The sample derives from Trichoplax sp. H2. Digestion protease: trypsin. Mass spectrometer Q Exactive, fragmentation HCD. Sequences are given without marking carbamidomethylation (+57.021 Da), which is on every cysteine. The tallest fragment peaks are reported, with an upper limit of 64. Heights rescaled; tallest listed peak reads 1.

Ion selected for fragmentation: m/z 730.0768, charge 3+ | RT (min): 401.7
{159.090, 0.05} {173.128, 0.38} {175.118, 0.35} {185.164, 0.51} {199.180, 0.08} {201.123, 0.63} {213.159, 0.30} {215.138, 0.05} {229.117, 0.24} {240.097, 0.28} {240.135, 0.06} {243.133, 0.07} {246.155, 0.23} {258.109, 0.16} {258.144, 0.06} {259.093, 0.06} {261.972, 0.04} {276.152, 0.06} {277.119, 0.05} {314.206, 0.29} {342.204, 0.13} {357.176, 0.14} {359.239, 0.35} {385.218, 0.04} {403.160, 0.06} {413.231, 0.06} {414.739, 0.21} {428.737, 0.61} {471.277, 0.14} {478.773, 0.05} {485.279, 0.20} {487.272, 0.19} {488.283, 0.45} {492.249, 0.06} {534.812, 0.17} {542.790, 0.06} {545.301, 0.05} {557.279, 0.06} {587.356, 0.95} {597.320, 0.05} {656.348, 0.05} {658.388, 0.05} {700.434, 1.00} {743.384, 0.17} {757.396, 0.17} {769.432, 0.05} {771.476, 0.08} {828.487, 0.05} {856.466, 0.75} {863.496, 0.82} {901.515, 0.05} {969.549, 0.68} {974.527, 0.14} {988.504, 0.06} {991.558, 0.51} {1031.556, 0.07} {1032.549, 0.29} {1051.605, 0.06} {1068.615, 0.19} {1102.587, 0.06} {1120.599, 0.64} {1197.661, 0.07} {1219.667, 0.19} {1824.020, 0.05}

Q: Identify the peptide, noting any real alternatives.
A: LSPHGPPAVLVEQYIVEIAR
Estimated confidence: very high

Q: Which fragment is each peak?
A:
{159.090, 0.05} [?] {173.128, 0.38} [a2] {175.118, 0.35} [y1] {185.164, 0.51} [internal VL-CO] {199.180, 0.08} [?] {201.123, 0.63} [b2] {213.159, 0.30} [internal VL] {215.138, 0.05} [internal EI-CO] {229.117, 0.24} [internal VE] {240.097, 0.28} [internal EQ-H2O] {240.135, 0.06} [?] {243.133, 0.07} [internal EI] {246.155, 0.23} [y2] {258.109, 0.16} [internal EQ] {258.144, 0.06} [?] {259.093, 0.06} [?] {261.972, 0.04} [?] {276.152, 0.06} [?] {277.119, 0.05} [?] {314.206, 0.29} [?] {342.204, 0.13} [y6-NH3^2] {357.176, 0.14} [internal VEQ] {359.239, 0.35} [y3] {385.218, 0.04} [?] {403.160, 0.06} [?] {413.231, 0.06} [?] {414.739, 0.21} [?] {428.737, 0.61} [b9^2] {471.277, 0.14} [?] {478.773, 0.05} [?] {485.279, 0.20} [b10^2] {487.272, 0.19} [y8-H2O^2] {488.283, 0.45} [y4] {492.249, 0.06} [?] {534.812, 0.17} [b11^2] {542.790, 0.06} [?] {545.301, 0.05} [?] {557.279, 0.06} [internal PHGPPA] {587.356, 0.95} [y5] {597.320, 0.05} [?] {656.348, 0.05} [?] {658.388, 0.05} [?] {700.434, 1.00} [y6] {743.384, 0.17} [?] {757.396, 0.17} [b8] {769.432, 0.05} [?] {771.476, 0.08} [?] {828.487, 0.05} [?] {856.466, 0.75} [b9] {863.496, 0.82} [y7] {901.515, 0.05} [?] {969.549, 0.68} [b10] {974.527, 0.14} [y8-NH3] {988.504, 0.06} [?] {991.558, 0.51} [y8] {1031.556, 0.07} [?] {1032.549, 0.29} [?] {1051.605, 0.06} [?] {1068.615, 0.19} [b11] {1102.587, 0.06} [y9-H2O] {1120.599, 0.64} [y9] {1197.661, 0.07} [b12] {1219.667, 0.19} [y10] {1824.020, 0.05} [?]

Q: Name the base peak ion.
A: The signal at m/z 700.434 corresponds to y6, namely the last 6 residues (IVEIAR), charge 1+.

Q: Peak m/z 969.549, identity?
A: The annotation at m/z 969.549 is b10, which stands for the first 10 residues (LSPHGPPAVL), charge 1+.